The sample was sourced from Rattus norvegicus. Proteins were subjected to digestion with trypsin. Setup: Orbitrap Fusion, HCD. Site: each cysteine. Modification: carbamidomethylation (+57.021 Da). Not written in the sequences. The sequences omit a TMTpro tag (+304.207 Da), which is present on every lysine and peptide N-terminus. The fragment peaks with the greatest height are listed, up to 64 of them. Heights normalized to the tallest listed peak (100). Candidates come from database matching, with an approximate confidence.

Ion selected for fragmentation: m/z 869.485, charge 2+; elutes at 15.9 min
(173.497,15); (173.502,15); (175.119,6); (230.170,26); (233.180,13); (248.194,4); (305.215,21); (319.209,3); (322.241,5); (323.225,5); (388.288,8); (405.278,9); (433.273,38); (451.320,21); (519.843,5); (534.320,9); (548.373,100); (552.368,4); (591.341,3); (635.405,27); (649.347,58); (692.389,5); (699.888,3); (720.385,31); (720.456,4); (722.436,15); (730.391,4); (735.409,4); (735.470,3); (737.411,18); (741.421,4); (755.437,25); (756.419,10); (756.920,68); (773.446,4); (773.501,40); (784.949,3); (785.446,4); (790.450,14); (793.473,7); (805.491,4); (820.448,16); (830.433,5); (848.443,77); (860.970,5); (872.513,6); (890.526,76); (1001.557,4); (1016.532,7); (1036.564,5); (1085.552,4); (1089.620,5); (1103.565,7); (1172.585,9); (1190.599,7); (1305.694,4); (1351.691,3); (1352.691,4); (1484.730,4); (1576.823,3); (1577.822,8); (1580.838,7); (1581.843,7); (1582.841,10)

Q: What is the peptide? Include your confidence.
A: QTDAQPASSPK, 99%

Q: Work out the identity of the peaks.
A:
| m/z | ion |
|---|---|
| 451.320 | y1 |
| 548.373 | y2 |
| 635.405 | y3 |
| 722.436 | y4 |
| 793.473 | y5 |
| 890.526 | y6 |
| 1089.620 | y8 |
| 1305.694 | y10 |
| 433.273 | b1 |
| 534.320 | b2 |
| 649.347 | b3 |
| 720.385 | b4 |
| 848.443 | b5 |
| 1016.532 | b7 |
| 1103.565 | b8 |
| 1190.599 | b9 |
| 872.513 | y6-H2O |
| 1001.557 | y7-NH3 |
| 830.433 | b5-H2O |
| 1085.552 | b8-H2O |
| 1172.585 | b9-H2O |
| 405.278 | a1 |
| 692.389 | a4 |
| 820.448 | a5 |
| 860.970 | prec-NH3^2+ |
| 305.215 | whole tag |

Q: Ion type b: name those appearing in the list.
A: b1, b2, b3, b4, b5, b7, b8 and b9.

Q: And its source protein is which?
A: Glutamate receptor-interacting protein 1 (Grip1, P97879), residues 753 to 763.

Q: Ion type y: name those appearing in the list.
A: y1, y2, y3, y4, y5, y6, y8 and y10.